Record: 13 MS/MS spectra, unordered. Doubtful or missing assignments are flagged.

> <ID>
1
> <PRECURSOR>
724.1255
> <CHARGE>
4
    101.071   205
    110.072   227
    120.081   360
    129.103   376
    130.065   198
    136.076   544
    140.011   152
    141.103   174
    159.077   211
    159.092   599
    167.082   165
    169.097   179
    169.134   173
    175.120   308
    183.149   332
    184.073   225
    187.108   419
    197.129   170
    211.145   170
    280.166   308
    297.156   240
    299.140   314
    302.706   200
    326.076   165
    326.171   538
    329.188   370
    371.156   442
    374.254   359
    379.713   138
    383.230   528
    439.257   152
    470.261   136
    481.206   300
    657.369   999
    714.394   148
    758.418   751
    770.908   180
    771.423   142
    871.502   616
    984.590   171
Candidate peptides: none found
Observed mass: 2892.473 Da

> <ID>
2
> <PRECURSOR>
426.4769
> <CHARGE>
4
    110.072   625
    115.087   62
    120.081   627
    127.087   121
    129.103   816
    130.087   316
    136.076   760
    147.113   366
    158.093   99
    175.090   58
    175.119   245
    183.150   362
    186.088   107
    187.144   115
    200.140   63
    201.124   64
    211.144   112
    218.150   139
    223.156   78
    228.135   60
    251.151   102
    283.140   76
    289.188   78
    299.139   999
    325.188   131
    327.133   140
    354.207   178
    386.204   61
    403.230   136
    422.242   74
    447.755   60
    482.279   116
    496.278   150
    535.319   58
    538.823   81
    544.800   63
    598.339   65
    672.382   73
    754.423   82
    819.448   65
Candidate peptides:
1. PPINLHIHS[Phospho]PINAAK at M+1	99%
Monoisotopic mass: 1700.8763 Da
Cleavages seen: 7 of 14
Observed mass: 1701.878 Da (M+1 peak)
Peak labels: 110.07 = imm. H, 129.10 = y1-H2O, 130.09 = y1-NH3, 147.11 = y1, 200.14 = y2-H2O, 201.12 = y2-NH3, 218.15 = y2, 289.19 = y3, 325.19 = internal-PIN, 386.20 = y4-NH3, 403.23 = y4, 422.24 = b4, 496.28 = b9-H3PO4^2, 535.32 = b5, 544.80 = b10-H3PO4^2, 672.38 = b6, 819.45 = y8-H3PO4

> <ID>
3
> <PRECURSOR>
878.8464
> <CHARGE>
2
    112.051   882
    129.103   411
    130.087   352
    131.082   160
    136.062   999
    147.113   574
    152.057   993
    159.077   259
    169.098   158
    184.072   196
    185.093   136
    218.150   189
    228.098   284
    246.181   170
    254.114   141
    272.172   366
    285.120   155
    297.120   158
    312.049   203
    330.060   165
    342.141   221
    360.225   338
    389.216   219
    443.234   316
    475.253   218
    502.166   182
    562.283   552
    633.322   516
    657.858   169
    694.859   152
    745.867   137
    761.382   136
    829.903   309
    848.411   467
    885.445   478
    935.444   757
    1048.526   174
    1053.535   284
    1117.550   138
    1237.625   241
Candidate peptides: unidentified
Observed mass: 1755.678 Da

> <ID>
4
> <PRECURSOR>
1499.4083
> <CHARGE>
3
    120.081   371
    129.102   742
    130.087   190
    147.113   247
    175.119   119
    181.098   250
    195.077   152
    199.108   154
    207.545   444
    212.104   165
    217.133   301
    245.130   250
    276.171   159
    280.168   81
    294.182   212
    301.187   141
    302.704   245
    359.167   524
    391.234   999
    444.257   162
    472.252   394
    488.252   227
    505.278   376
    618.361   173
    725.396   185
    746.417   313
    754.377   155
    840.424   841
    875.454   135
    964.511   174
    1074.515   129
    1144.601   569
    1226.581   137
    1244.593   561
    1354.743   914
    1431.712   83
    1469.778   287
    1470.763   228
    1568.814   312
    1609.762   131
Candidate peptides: unidentified
Observed mass: 4495.203 Da

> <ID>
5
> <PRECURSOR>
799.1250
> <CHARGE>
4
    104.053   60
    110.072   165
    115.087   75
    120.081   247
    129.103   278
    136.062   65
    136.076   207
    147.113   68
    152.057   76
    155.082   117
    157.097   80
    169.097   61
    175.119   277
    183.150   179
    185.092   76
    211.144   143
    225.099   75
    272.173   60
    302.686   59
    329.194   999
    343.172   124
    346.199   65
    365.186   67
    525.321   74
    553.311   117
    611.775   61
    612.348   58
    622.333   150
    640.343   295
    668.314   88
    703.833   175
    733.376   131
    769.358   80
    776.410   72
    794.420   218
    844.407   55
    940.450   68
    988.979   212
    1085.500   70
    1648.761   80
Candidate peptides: not identified
Observed mass: 3192.471 Da

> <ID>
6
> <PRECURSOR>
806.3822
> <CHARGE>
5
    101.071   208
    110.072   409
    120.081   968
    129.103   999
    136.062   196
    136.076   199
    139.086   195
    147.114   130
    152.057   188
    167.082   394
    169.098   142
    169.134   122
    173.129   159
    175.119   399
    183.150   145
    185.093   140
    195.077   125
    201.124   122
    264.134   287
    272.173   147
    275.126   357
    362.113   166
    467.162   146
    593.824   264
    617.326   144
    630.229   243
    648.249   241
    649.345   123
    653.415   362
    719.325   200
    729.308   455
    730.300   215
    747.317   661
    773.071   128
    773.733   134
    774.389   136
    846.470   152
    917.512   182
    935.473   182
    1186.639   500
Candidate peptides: no peptide assigned
Observed mass: 4026.875 Da

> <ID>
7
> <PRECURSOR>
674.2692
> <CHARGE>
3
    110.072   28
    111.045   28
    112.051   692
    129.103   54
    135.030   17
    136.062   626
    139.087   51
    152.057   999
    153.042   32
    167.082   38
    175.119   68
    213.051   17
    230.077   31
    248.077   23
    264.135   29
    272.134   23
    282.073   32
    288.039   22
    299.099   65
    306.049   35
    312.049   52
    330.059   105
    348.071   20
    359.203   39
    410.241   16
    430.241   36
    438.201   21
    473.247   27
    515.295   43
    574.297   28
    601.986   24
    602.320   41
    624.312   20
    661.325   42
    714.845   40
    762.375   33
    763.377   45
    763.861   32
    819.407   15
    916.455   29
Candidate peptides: unknown
Observed mass: 2019.786 Da

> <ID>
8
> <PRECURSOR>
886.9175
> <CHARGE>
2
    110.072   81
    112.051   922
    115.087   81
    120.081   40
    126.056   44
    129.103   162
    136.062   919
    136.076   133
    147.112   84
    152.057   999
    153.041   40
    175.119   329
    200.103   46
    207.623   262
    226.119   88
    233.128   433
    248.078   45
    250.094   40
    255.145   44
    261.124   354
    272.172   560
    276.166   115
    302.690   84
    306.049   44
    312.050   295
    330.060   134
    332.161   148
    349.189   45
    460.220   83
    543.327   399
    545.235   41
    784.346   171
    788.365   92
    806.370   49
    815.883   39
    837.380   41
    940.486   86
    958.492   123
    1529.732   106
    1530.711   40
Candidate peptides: unidentified
Observed mass: 1771.820 Da

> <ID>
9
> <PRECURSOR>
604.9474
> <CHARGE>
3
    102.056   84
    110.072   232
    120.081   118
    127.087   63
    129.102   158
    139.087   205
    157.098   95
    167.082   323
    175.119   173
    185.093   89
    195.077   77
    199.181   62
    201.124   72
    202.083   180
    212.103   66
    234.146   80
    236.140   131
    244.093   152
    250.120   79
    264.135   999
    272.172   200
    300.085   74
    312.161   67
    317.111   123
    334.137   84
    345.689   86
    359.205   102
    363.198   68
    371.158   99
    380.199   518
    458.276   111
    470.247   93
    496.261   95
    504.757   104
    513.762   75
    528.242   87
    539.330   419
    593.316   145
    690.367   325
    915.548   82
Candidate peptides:
1. SNDQLLSPTS[Phospho]PPHSPR	85%
2. SNDQLLS[Phospho]PTSPPHSPR	10%
3. SNDQLLSPT[Phospho]SPPHSPR	5%
Monoisotopic mass: 1811.8203 Da
Mass error: +0.0 ppm
Cleavages seen: 9 of 15
Observed mass: 1811.820 Da
Peak labels (top candidate): 110.07 = imm. H, 175.12 = y1, 202.08 = b2, 272.17 = y2, 300.09 = b3-NH3, 317.11 = b3, 345.69 = y6^2, 359.21 = y3, 380.20 = y7-H3PO4^2, 496.26 = y4, 528.24 = y9^2, 593.32 = y5, 690.37 = y6

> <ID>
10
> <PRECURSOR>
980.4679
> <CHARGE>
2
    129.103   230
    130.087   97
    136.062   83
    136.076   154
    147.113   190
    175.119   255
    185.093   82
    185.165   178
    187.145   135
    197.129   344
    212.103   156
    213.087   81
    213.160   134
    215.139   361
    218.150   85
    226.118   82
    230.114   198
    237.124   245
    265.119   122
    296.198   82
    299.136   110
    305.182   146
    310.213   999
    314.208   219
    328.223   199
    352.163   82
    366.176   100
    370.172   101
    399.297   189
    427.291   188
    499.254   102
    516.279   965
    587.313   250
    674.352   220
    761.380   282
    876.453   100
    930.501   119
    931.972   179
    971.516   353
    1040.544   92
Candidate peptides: not identified
Observed mass: 1958.921 Da

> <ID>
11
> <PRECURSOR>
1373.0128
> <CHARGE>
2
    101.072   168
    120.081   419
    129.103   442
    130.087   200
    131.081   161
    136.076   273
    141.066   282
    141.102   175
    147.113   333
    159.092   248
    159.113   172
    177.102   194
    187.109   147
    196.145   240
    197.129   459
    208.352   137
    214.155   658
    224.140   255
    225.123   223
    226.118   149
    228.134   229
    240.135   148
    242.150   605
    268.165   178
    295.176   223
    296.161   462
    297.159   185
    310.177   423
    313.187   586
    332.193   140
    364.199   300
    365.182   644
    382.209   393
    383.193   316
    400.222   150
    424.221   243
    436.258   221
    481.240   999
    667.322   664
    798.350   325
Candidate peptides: not identified
Observed mass: 2744.011 Da

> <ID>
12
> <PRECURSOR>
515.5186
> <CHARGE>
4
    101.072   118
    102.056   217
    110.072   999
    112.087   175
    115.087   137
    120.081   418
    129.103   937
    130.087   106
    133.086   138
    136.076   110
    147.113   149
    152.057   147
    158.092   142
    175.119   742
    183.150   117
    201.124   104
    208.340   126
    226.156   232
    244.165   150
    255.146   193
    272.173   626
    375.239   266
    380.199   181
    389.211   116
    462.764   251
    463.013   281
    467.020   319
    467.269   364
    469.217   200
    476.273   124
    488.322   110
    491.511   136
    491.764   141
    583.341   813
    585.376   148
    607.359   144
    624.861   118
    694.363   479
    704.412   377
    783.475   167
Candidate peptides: no reliable match
Observed mass: 2058.045 Da

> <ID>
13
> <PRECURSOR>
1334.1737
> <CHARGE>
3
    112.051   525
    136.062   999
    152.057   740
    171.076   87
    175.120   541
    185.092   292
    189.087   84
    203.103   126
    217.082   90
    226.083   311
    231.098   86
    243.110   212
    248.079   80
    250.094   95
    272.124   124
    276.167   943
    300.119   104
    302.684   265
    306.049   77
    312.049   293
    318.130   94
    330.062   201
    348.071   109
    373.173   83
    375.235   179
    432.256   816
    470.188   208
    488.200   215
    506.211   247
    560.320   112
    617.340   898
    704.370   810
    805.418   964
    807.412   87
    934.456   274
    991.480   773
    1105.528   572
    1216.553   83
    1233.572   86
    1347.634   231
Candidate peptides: unassigned
Observed mass: 3999.499 Da

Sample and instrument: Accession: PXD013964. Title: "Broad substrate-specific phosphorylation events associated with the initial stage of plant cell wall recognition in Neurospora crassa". Taxonomy: Neurospora crassa. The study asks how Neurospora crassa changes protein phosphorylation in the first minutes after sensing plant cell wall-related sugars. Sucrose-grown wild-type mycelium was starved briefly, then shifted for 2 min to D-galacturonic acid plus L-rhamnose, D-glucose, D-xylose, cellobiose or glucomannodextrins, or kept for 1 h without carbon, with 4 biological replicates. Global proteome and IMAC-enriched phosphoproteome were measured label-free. The mass spectrometer used for acquisition was Q Exactive.